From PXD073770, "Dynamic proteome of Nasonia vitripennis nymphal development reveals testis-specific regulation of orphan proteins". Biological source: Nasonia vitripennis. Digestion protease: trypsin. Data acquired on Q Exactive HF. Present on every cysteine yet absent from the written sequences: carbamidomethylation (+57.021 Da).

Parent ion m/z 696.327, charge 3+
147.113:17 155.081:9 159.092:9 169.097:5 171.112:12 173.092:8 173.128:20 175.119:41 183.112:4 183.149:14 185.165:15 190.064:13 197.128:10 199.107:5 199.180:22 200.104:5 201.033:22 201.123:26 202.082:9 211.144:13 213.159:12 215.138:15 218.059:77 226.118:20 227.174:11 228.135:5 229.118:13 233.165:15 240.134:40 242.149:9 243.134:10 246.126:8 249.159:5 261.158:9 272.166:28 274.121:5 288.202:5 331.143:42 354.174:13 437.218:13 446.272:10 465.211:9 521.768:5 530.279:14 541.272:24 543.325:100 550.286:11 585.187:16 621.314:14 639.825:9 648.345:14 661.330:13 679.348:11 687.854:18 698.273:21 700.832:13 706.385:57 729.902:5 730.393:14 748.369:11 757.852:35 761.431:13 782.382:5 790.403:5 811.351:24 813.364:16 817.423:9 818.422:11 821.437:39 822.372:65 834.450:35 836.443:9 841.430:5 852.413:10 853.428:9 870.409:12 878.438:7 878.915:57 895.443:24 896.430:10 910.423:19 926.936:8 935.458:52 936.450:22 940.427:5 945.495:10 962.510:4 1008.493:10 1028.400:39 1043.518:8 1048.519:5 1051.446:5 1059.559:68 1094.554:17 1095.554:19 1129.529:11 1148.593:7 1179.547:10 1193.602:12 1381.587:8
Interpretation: GCLIENGFDPQQYPTGLR plus a sodium ion in place of a proton (+21.982 Da), site not determined - 90%
Protein match: Putative odorant binding protein 9 (OBP09, G8B1L4)
Position in protein: 31-48
Taxon: Nasonia vitripennis
Observed mass: 2085.959 Da
Peak labels: 171.112 -> GL internal; 175.119 -> y1+; 190.064 -> a2+; 199.107 -> PT internal; 199.180 -> LI-CO internal; 215.138 -> IE-CO internal; 218.059 -> b2+; 226.118 -> PQ internal; 227.174 -> LI internal; 243.134 -> IE internal; 246.126 -> CL-CO internal; 272.166 -> y5++; 274.121 -> CL internal; 288.202 -> y2+; 331.143 -> b3+; 354.174 -> PQQ internal; 446.272 -> y4+; 521.768 -> y9-NH3++; 530.279 -> y9++; 543.325 -> y5+; 700.832 -> y12++; 706.385 -> y6+; 757.852 -> y13++; 813.364 -> y14-H2O++; 817.423 -> y7-NH3+; 822.372 -> y14++; 834.450 -> y7+; 870.409 -> y15-NH3++; 878.915 -> y15++; 926.936 -> y16-NH3++; 935.458 -> y16++; 962.510 -> y8+; 1028.400 -> b9+; 1059.559 -> y9+; 1179.547 -> y10-NH3+; 1381.587 -> b12+